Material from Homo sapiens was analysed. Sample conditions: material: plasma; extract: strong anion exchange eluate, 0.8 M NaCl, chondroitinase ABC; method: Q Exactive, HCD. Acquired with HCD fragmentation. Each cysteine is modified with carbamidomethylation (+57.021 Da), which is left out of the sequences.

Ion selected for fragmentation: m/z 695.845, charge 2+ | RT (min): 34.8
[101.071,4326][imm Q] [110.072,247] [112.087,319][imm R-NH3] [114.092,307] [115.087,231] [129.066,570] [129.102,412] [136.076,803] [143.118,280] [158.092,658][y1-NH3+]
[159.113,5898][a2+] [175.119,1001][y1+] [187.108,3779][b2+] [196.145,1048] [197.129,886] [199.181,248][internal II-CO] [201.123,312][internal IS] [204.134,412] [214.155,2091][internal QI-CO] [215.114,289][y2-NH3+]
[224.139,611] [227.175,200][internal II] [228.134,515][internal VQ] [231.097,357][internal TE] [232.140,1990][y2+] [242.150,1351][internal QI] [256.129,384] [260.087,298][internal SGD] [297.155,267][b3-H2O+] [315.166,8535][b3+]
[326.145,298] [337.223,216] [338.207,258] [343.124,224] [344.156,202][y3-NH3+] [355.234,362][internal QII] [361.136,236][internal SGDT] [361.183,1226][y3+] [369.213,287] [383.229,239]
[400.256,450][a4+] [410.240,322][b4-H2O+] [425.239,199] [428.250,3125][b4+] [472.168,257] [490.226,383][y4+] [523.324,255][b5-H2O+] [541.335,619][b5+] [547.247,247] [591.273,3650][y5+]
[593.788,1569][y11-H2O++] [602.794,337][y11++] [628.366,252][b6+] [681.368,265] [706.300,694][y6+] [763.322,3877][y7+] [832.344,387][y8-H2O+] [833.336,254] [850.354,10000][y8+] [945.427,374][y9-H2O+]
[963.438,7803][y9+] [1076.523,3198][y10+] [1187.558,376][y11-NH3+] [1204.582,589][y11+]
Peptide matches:
1. SVQIISGDTEEGR [very high, 99%]
Formula: C56H95N17O24; Calculated monoisotopic mass: 1389.6736 Da; Backbone bonds with an ion: 11 of 12; Species: Homo sapiens; Observed mass: 1389.675 Da; Stretches of unproven order: S1-V2